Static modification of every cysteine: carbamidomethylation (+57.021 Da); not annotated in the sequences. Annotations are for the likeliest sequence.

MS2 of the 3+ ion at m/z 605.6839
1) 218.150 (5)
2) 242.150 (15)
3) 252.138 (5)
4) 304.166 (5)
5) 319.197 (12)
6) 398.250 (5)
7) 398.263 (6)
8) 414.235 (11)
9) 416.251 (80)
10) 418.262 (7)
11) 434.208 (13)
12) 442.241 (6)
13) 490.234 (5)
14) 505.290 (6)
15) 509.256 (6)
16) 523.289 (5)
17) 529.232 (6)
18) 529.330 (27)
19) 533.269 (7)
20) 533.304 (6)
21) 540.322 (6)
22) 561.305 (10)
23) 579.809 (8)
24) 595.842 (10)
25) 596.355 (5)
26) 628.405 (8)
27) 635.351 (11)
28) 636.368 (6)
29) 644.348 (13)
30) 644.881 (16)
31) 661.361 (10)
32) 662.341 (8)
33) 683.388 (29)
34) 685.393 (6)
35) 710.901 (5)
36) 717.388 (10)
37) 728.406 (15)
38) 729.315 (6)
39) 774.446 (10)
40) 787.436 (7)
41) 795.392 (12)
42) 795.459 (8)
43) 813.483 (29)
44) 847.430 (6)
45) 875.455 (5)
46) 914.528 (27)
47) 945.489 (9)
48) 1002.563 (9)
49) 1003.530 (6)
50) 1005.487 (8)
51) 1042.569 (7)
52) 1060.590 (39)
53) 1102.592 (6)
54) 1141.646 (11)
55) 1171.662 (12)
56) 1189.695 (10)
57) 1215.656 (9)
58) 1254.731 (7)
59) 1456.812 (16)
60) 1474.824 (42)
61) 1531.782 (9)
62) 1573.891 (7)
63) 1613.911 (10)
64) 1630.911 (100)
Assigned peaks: y2 = 218.150; b3 = 242.150; y3 = 319.197; internal GEVK = 414.235; y4 = 416.251; y5 = 529.330; y6 = 628.405; b13-NH3 2+ = 635.351; y12-NH3 2+ = 636.368; y12 2+ = 644.881; y8 = 813.483; y9 = 914.528; b10 = 1002.563; b11-NH3 = 1042.569; y11 = 1189.695; y14-H2O = 1456.812; y14 = 1474.824; y15 = 1573.891; y16 = 1630.911
First choice: ALGVGEVKFTGQVLPTAK [secure, 99%]
Modified residues: none
Share of listed intensity explained: 52%
Bonds covered: 12 of 17
Protein: 3-hydroxydecanoyl-[acyl-carrier-protein] dehydratase (fabA, P0A6Q4)
Species: Escherichia coli
Order not shown by the fragments: A1-L2, G5-E6, K8-F9, G11-Q12, A17-K18

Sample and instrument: The study's record names Saccharomyces cerevisiae and Escherichia coli str. K-12 substr. W3110. Experimental condition: extract: newly synthesised protein eluate (amino acid-blocked streptavidin beads). The proteins had been digested by trypsin. Instrument = Bruker Daltonics timsTOF series.